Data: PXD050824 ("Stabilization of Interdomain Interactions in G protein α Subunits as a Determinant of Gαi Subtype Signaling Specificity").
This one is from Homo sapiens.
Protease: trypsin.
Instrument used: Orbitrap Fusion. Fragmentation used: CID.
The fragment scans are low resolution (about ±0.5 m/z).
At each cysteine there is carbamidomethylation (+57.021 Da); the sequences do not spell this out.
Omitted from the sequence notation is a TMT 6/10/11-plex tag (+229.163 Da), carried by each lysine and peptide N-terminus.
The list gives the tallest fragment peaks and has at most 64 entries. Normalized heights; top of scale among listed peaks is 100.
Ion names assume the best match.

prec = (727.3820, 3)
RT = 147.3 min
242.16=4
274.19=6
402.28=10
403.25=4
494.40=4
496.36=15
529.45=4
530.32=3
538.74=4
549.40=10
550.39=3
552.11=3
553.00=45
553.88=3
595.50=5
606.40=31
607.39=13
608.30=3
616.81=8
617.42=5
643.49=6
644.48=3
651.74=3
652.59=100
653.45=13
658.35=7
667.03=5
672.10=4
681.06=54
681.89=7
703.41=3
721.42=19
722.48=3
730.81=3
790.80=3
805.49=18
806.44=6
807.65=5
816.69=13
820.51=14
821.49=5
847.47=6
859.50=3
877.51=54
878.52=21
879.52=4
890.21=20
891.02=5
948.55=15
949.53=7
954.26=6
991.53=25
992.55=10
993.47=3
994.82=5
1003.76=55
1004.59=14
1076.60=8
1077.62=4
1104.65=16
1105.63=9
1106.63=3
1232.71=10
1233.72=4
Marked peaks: y2 (274.19); y3 (402.28); y4 (549.40); y5 (606.40); y6 (721.42); y7 (820.51); y8 (877.51); y9 (948.55); y10 (1076.60); y10²⁺ (538.74); y11²⁺ (595.50); b3 (529.45); b4 (658.35); b5 (805.49); b6 (991.53); b6²⁺ (496.36); b7 (1104.65); b7²⁺ (553.00); b8 (1232.71); b9²⁺ (652.59); b10²⁺ (681.06); b13²⁺ (816.69); b14²⁺ (890.21); b15²⁺ (954.26); b16²⁺ (1003.76); y6-H2O (703.41); y8-H2O (859.50); b9-H2O²⁺ (643.49); y3 isotope (403.25); y4 isotope (550.39); y5 isotope (607.39); y6 isotope (722.48); b5 isotope (806.44); y7 isotope (821.49); y8 isotope (878.52); y9 isotope (949.53); b6 isotope (992.55); y10 isotope (1077.62); b7 isotope (1105.63); b8 isotope (1233.72)
Candidate sequences:
* DALEFWLQAGVDGFQVR - 0.99
Modifications: only the fixed ones; Mass error: -1.1 ppm; Bonds covered: 14 of 16; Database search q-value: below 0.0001; Protein: Amino acid transporter heavy chain SLC3A2 (SLC3A2, P08195); Protein's organism: Homo sapiens